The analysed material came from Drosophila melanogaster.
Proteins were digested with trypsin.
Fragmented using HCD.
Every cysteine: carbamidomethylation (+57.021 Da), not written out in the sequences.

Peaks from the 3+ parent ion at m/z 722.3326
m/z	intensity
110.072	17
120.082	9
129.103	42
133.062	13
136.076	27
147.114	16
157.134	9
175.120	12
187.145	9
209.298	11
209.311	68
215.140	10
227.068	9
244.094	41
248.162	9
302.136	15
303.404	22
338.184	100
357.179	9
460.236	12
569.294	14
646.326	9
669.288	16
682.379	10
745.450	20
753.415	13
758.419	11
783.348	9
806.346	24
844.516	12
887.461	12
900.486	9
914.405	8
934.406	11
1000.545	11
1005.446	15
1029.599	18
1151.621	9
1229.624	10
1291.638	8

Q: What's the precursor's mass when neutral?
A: 2163.976 Da; that is (m/z − 1.00728) times 3.

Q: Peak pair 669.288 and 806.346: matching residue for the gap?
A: The gap is 137.058, which matches histidine (H), residue mass 137.059.

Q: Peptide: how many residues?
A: The peptide is 17 residues long.

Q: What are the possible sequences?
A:
- DQLDKWTCIAQHESDYR (prob. 0.99)

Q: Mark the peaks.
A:
| m/z | ion |
|---|---|
| 175.120 | y1 |
| 338.184 | y2 |
| 669.288 | y5 |
| 806.346 | y6 |
| 934.406 | y7 |
| 1005.446 | y8 |
| 783.348 | y12^2 |
| 244.094 | b2 |
| 357.179 | b3 |
| 914.405 | b15^2 |
| 227.068 | b2-NH3 |
| 110.072 | immonium H |
| 136.076 | immonium Y |
Likely also present: LTTNNFALGYTTK (2+, m/z 722.38): y1 147.114, b2 215.140, y2 248.162, y5 569.294, y6 682.379, y7 753.415, y8 900.486, y11 1229.624